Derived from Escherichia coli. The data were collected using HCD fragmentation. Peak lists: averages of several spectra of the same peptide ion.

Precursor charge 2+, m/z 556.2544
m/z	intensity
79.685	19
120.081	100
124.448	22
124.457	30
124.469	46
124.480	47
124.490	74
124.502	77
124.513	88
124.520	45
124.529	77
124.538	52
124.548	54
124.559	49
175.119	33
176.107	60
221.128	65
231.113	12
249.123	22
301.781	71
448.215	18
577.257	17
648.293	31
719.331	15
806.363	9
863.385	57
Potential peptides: {"FTGSAAESADR": "99%"}
PTMs: none
Cleavages seen: 7 of 10
Protein: Probable protease SohB (sohB, P0AG14)
Species: Escherichia coli
Ion assignments: 120.081 is imm F, 221.128 is a2, 863.385 is y9, 175.119 is y1, 648.293 is y6, 249.123 is b2, 448.215 is y4, 577.257 is y5, 719.331 is y7, 231.113 is b2-H2O, 806.363 is y8